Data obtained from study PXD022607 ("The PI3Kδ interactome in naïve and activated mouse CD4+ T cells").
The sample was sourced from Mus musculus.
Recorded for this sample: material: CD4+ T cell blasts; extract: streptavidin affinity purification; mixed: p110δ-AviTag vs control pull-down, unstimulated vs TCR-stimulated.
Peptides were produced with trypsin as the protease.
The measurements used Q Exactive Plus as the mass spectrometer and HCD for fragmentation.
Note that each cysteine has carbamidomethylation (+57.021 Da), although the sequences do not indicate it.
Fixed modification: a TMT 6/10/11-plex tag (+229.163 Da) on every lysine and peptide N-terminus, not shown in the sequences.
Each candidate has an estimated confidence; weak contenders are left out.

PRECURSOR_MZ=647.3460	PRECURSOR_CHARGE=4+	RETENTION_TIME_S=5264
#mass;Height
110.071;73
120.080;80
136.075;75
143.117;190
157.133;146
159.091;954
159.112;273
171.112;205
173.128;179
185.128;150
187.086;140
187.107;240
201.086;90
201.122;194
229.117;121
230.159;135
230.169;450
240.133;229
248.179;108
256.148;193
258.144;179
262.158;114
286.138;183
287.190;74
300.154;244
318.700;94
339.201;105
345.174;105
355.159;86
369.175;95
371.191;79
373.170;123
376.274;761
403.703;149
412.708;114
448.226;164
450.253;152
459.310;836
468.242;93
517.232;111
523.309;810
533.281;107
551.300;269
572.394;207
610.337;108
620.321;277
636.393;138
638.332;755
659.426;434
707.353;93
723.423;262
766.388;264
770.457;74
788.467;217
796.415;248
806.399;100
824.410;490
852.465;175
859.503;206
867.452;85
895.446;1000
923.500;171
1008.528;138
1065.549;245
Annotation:
* 136.075 = immonium Y
* 143.117 = IG-28 internal
* 157.133 = AI-28 internal
* 159.091 = immonium W
* 159.112 = SV-28 internal
* 171.112 = IG internal
* 173.128 = LS-28 internal
* 185.128 = AI internal
* 187.107 = SV internal
* 201.086 = AE internal
* 201.122 = LS internal
* 229.117 = DL internal
* 230.159 = y2-64^2+
* 230.169 = whole tag
* 240.133 = GLS-18 internal
* 258.144 = GLS internal
* 262.158 = y2^2+
* 286.138 = VAD internal
* 287.190 = b1
* 300.154 = ADL internal
* 318.700 = y3^2+
* 371.191 = ADLA internal
* 373.170 = SVAD internal
* 376.274 = y1
* 450.253 = b2
* 459.310 = y2-64
* 523.309 = y2
* 551.300 = b3
* 572.394 = y3-64
* 610.337 = a4
* 620.321 = b4-18
* 636.393 = y3
* 638.332 = b4
* 659.426 = y4-64
* 723.423 = y4
* 788.467 = y5-64
* 796.415 = a5
* 806.399 = b5-18
* 824.410 = b5
* 852.465 = y5
* 859.503 = y6-64
* 867.452 = a6
* 895.446 = b6
* 923.500 = y6
* 1008.528 = b7
* 1065.549 = b8
Candidates:
#1 GYTSWAIGLSVADLAESIM(ox)K (probable, 90%)
Mods: oxidation on M19 | Calculated monoisotopic mass: 2585.3817 Da | Mass error: -10.3 ppm | Intensity explained: 86% | Cleavages seen: 14 of 19 | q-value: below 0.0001 | Source protein: L-lactate dehydrogenase A chain (Ldha, P06151) | Species: Mus musculus | Neutral mass: 2585.355 Da | Order not fixed by the main ion series: L9-L14